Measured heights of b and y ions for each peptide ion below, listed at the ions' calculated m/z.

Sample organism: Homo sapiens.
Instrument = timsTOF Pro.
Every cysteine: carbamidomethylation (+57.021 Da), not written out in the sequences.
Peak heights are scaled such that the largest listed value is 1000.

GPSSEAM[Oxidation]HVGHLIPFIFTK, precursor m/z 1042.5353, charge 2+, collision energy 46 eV
(395.229, 347) (y3)
(508.313, 400) (y4)
(752.434, 1000) (y6)
(912.388, 160) (b9)
(1332.636, 520) (b13)

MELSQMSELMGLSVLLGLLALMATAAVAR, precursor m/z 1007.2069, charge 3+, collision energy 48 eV
(416.262, 1000) (y4)
(487.299, 492) (y5)
(589.265, 778) (b5)
(659.383, 841) (y7)
(720.305, 175) (b6)
(790.424, 587) (y8)
(903.508, 175) (y9)
(974.545, 413) (y10)
(1237.526, 175) (b11)
(1536.711, 175) (b14)

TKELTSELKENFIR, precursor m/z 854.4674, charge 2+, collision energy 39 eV
(230.150, 455) (b2)
(359.193, 436) (b3)
(549.314, 873) (y4)
(573.324, 1000) (b5)
(678.357, 182) (y5)
(806.452, 945) (y6)
(1478.785, 491) (y12)

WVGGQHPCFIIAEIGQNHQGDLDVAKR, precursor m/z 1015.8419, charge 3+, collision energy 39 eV
(473.319, 370) (y4)
(528.257, 356) (b5)
(569.802, 329) (y10++)
(588.346, 301) (y5)
(626.823, 863) (y11++)
(665.315, 616) (b6)
(690.853, 1000) (y12++)
(701.430, 452) (y6)
(719.363, 699) (y13++)
(775.905, 575) (y14++)
(804.903, 589) (b14++)
(816.457, 932) (y7)
(873.479, 575) (y8)
(989.029, 301) (y18++)
(1001.537, 384) (y9)
(1022.994, 534) (b18++)
(1087.023, 493) (b19++)
(1173.048, 521) (b21++)
(1191.105, 699) (y21++)
(1259.635, 343) (y22++)
(1380.685, 288) (y25++)
(1436.203, 616) (b26++)

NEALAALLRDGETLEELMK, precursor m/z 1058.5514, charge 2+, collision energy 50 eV
(244.093, 301) (b2)
(315.130, 1000) (b3)
(391.237, 832) (y3)
(428.214, 542) (b4)
(499.251, 626) (b5)
(520.280, 506) (y4)
(570.288, 542) (b6)
(649.323, 494) (y5)
(683.372, 374) (b7)
(762.407, 325) (y6)
(796.456, 494) (b8)
(863.454, 434) (y7)
(952.557, 337) (b9)
(1067.584, 265) (b10)
(1164.545, 145) (y10)

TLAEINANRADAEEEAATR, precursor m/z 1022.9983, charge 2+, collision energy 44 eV
(286.176, 290) (b3)
(418.241, 1000) (y4)
(547.283, 681) (y5)
(876.406, 319) (y8)
(983.527, 696) (b9)
(991.433, 594) (y9)
(1169.591, 507) (b11)
(1369.671, 319) (b13)

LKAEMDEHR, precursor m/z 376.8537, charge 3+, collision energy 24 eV
(312.178, 1000) (y2)
(344.148, 572) (y5++)
(408.669, 480) (y6++)
(441.220, 599) (y3)
(508.235, 447) (y8++)
(556.247, 869) (y4)
(573.307, 66) (b5)
(687.288, 763) (y5)
(688.333, 382) (b6)
(816.331, 421) (y6)
(887.368, 362) (y7)

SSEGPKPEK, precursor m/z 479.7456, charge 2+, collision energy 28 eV
(276.155, 849) (y2)
(304.114, 833) (b3)
(373.208, 636) (y3)
(458.188, 591) (b5)
(501.303, 818) (y4)
(586.283, 1000) (b6)
(598.356, 879) (y5)
(655.377, 470) (y6)
(784.420, 636) (y7)
(871.452, 379) (y8)

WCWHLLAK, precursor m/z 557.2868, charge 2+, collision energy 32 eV
(218.150, 487) (y2)
(331.234, 526) (y3)
(347.117, 808) (b2)
(444.318, 128) (y4)
(581.377, 897) (y5)
(670.255, 1000) (b4)
(767.456, 692) (y6)
(927.487, 128) (y7)

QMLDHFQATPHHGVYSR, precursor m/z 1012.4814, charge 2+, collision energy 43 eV
(425.214, 875) (y3)
(488.217, 156) (b4)
(524.283, 797) (y4)
(581.304, 1000) (y5)
(625.276, 531) (b5)
(718.363, 719) (y6)
(772.345, 625) (b6)
(900.403, 328) (b7)
(952.475, 938) (y8)
(971.440, 750) (b8)
(1053.522, 359) (y9)
(1072.488, 422) (b9)
(1124.560, 938) (y10)
(1252.618, 172) (y11)

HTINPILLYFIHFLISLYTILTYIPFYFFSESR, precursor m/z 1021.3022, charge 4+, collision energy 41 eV
(338.692, 642) (b6++)
(395.235, 200) (b7++)
(451.777, 442) (b8++)
(478.226, 408) (y4)
(533.308, 250) (b9++)
(541.751, 425) (y8++)
(563.294, 83) (b5)
(590.277, 1000) (y9++)
(606.842, 417) (b10++)
(625.294, 858) (y5)
(646.819, 467) (y10++)
(676.378, 342) (b6)
(731.914, 725) (b12++)
(772.362, 592) (y6)
(778.875, 267) (y12++)
(805.448, 383) (b13++)
(861.990, 575) (b14++)
(918.532, 592) (b15++)
(935.426, 283) (y7)
(962.048, 367) (b16++)
(1018.590, 483) (b17++)
(1065.609, 425) (b9)
(1082.494, 392) (y8)
(1100.122, 733) (b18++)
(1150.646, 600) (b19++)
(1179.547, 567) (y9)
(1180.614, 200) (y19++)
(1207.188, 283) (b20++)
(1212.678, 200) (b10)
(1263.730, 92) (b21++)
(1292.631, 325) (y10)
(1314.254, 350) (b22++)
(1452.327, 217) (b24++)
(1455.694, 233) (y11)
(1556.742, 450) (y12)

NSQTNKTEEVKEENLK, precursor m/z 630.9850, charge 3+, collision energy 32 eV
(330.141, 452) (b3)
(374.240, 124) (y3)
(380.714, 322) (y6++)
(430.248, 316) (y7++)
(494.769, 164) (y8++)
(503.282, 147) (y4)
(516.733, 124) (b9++)
(559.290, 373) (y9++)
(609.814, 136) (y10++)
(630.315, 1000) (b11++)
(632.325, 328) (y5)
(673.326, 141) (b6)
(673.862, 153) (y11++)
(759.358, 130) (b13++)
(760.420, 429) (y6)
(774.374, 175) (b7)
(781.407, 396) (y13++)
(845.436, 277) (y14++)
(859.488, 147) (y7)
(872.921, 85) (b15++)
(888.952, 232) (y15++)
(903.417, 232) (b8)
(988.531, 56) (y8)
(1032.459, 209) (b9)
(1131.528, 56) (b10)
(1218.621, 136) (y10)

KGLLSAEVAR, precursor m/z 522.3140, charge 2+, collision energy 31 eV
(246.156, 363) (y2)
(299.208, 375) (b3)
(345.224, 238) (y3)
(412.292, 200) (b4)
(474.267, 169) (y4)
(499.324, 356) (b5)
(545.304, 519) (y5)
(570.361, 587) (b6)
(632.336, 1000) (y6)
(745.420, 700) (y7)
(798.472, 331) (b8)
(858.504, 387) (y8)
(869.509, 288) (b9)
(915.526, 200) (y9)